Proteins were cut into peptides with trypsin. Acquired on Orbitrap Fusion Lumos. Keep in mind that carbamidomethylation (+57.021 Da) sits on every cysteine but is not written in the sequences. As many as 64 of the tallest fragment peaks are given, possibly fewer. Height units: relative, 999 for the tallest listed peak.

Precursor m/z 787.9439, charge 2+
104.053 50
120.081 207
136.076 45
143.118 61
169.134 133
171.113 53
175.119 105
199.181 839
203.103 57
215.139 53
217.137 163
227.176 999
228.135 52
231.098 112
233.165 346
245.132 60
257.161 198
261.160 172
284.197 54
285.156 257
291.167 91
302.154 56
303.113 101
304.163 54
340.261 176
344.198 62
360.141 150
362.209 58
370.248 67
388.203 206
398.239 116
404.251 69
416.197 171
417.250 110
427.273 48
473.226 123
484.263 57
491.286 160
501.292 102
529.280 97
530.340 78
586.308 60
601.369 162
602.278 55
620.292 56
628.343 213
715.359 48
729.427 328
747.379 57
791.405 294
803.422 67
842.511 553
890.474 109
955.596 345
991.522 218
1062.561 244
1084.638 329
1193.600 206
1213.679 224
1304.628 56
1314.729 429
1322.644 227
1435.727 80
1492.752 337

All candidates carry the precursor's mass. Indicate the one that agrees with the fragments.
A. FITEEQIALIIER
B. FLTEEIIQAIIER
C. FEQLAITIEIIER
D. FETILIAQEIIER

B = FLTEEIIQAIIER. Ion types: b and y; matched: 11 for A, 13 for B, 5 for C and 5 for D.

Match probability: 99%
Peak identities: 842.51 y7, 1314.73 y11, 233.17 a2, 955.60 y8, 1084.64 y9, 729.43 y6, 1213.68 y10, 120.08 imm F, 261.16 b2, 601.37 y5, 360.14 internal TEE, 473.23 internal LTEE, 417.25 y3, 175.12 y1, 344.20 b3-H2O, 362.21 b3, 620.29 b5, 602.28 b5-H2O, 304.16 y2
Further peaks fit a co-eluting peptide: LLIMGGGIIGLEMATVYHSLGSK (3+), giving 227.18 b2, 291.17 y3, 340.26 b3, 404.25 y4, 491.29 y5, 628.34 y6, 791.41 y7, 890.47 y8, 991.52 y9, 1062.56 y10, 1193.60 y11, 1322.64 y12, 1435.73 y13, 1492.75 y14